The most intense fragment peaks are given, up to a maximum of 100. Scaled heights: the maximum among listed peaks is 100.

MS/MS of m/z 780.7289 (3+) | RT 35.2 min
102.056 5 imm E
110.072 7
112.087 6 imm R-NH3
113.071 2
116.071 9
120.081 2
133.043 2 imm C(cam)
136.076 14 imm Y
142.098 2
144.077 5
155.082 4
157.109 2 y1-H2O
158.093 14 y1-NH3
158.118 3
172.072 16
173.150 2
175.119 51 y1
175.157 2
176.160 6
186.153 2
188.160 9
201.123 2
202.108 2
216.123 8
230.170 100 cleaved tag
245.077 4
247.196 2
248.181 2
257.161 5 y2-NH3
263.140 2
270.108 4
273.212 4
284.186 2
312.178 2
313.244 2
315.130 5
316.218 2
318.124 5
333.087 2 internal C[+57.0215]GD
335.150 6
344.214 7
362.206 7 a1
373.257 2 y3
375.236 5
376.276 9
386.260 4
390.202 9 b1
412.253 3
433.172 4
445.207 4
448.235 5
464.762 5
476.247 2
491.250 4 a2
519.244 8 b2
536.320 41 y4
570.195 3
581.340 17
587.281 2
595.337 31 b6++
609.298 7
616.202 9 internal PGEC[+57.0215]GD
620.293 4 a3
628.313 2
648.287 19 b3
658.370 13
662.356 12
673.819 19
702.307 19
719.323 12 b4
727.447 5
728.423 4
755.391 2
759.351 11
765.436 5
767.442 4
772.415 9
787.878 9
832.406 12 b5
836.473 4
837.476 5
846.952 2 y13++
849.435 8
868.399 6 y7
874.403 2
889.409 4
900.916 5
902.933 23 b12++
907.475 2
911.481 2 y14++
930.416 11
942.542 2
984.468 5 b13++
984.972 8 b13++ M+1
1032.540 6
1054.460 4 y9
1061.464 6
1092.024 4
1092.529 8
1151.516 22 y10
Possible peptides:
#1 [+229.1629]-C[+57.0215]EEALK[+229.1629]PGEC[+57.0215]GDYVVR (prob. 0.99)
Modified residues: a TMT 6/10/11-plex tag on the N-terminus, carbamidomethylation on C1, a TMT 6/10/11-plex tag on K6 and carbamidomethylation on C10; Chemical formula: C94[13C]8H164N24[15N]2O32S2; Intensity explained: 53%; Protein: Collagen alpha-1(XXVIII) chain (Col28a1, Q2UY11); Residues: 1088-1103; Precursor neutral mass: 2339.165 Da; Order taken from the database: G8-E9, C10-D12

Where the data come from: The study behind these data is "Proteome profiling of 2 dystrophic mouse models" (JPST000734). In terms of species, the sample is from Mus musculus. Experimental condition: strain: C57BL/6 background; material: tibialis anterior muscle; health: mixed: healthy and Duchenne muscular dystrophy models; multiplexed genotypes: wild type, mdx, mdx52 (3 mice each); fraction: IEF fraction 39. The enzyme used for digestion was trypsin. MS instrument: Q Exactive | fragmentation: HCD.